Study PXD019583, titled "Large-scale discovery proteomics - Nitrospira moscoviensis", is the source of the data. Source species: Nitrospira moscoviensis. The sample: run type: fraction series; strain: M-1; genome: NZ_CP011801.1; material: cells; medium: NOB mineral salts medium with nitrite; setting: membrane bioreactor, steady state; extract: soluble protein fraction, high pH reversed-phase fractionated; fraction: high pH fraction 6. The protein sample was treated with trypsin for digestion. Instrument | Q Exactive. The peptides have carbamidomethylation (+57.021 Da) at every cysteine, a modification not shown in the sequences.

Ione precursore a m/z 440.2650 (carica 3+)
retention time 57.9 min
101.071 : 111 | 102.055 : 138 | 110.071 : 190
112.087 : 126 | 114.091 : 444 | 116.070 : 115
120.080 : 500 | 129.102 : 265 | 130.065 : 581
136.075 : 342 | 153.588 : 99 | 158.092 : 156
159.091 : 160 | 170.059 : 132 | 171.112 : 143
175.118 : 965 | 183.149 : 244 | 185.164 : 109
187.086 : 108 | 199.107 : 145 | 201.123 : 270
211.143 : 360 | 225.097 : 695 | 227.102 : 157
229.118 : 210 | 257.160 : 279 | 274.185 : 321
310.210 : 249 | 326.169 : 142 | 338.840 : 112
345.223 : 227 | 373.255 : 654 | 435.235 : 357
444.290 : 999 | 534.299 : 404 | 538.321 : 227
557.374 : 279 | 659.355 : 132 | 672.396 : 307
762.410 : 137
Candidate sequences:
1) SHPLVIDLAVVR 0.99
Formula: C60H103N17O16 | Monoisotopic mass: 1317.7769 Da | Error: -2.8 ppm | Matched intensity: 65% | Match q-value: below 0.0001 | Protein match: PilZ domain-containing protein (NITMOv2_3916, A0A0K2GI58) | Protein's organism: Nitrospira moscoviensis | Measured neutral mass: 1317.773 Da | Order not fixed by the main ion series: S1-H2, P3-L4
Annotated peaks:
- 110.071: imm H
- 112.087: imm R-NH3
- 158.092: y1-NH3
- 171.112: internal AV
- 175.118: y1
- 183.149: internal PL-CO
- 201.123: internal ID-CO
- 211.143: internal PL
- 225.097: b2
- 229.118: internal ID
- 257.160: y2-NH3
- 274.185: y2
- 310.210: internal PLV
- 373.255: y3
- 435.235: b4
- 444.290: y4
- 534.299: b5
- 538.321: internal PLVID
- 557.374: y5
- 672.396: y6
- 762.410: b7